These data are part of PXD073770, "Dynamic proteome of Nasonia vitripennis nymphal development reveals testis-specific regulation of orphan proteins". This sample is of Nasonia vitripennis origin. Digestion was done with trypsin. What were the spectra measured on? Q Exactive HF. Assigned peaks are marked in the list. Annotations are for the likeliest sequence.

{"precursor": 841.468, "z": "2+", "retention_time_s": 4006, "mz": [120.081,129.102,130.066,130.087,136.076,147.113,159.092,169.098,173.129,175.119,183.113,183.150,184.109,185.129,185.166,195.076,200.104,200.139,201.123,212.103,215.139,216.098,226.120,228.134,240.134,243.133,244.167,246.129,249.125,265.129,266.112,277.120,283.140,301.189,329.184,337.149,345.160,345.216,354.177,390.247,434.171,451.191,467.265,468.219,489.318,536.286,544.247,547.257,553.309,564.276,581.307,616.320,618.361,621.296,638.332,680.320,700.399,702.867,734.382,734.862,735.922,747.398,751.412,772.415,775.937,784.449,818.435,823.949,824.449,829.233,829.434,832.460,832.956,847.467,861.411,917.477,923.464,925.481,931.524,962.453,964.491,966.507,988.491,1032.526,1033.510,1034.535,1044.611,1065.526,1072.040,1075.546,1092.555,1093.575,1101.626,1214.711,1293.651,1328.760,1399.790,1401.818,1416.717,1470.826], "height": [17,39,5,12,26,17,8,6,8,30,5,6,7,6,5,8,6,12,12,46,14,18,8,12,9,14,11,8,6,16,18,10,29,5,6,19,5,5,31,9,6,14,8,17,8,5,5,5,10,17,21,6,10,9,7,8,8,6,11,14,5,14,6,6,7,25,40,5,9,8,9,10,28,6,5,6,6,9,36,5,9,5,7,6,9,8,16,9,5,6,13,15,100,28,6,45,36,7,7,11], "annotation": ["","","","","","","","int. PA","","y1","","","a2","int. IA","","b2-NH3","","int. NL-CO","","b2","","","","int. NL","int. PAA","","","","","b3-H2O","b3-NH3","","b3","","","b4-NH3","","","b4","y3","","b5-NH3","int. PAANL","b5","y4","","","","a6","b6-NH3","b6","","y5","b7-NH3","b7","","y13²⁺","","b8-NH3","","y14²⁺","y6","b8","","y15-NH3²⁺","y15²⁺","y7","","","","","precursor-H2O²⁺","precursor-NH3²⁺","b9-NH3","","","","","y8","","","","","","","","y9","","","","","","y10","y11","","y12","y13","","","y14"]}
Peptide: NPAANLGLIAEEVSKR [high, 99%]
PTMs: none
Molecular formula: C72H124N22O24
Calculated monoisotopic mass: 1680.9159 Da
Intensity explained: 61%
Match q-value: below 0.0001
Protein: Very long-chain specific acyl-CoA dehydrogenase, mitochondrial (A0A7M7G2G8)
Residues: 473-488
Observed mass: 1680.921 Da